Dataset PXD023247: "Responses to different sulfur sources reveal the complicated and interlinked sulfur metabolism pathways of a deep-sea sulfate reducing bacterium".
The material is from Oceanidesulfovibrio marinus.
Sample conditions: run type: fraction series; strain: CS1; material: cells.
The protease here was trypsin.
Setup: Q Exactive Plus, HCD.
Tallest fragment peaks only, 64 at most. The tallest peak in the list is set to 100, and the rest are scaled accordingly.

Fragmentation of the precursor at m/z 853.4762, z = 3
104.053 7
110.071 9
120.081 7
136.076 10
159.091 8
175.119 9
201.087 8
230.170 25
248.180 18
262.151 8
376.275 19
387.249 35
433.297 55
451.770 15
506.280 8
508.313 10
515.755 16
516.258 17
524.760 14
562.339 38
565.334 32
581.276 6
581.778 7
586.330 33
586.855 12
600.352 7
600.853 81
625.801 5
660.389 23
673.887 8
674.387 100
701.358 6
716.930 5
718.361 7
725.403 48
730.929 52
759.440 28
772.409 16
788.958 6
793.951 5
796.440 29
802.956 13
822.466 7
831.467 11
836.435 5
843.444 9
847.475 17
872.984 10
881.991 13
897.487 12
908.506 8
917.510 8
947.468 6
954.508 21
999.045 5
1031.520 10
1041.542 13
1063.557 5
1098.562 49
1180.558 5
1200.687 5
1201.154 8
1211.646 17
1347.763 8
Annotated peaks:
376.28: y1
433.30: y2
562.34: y3
725.40: y4
796.44: y5
897.49: y6
954.51: y7
1041.54: y8
1098.56: y9
1211.65: y10
387.25: b3++
451.77: b4++
508.31: b5++
565.33: b6++
1200.69: b7
600.85: b7++
1347.76: b8
674.39: b8++
730.93: b9++
759.44: b10++
802.96: b11++
831.47: b12++
881.99: b13++
917.51: b14++
999.05: b15++
1063.56: b16++
793.95: b11-H2O++
822.47: b12-H2O++
872.98: b13-H2O++
908.51: b14-H2O++
847.48: precursor-H2O+++
120.08: immonium F
136.08: immonium Y
230.17: tag ion
Possible identities:
1. [+229.1629]-AK[+229.1629]DEINAFLGSGTAYEGK[+229.1629] [99%]
Modifications: a TMT 6/10/11-plex tag on the N-terminus, a TMT 6/10/11-plex tag on K2 and a TMT 6/10/11-plex tag on K18
Formula: C106[13C]12H187N24[15N]3O35
Intensity explained: 73%
Cleavages seen: 15 of 17
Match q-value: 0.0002
Protein match: Polymer-forming cytoskeletal protein (DQK91_04625, A0A6P1ZJQ1)
Protein's organism: Oceanidesulfovibrio marinus
Neutral mass: 2557.407 Da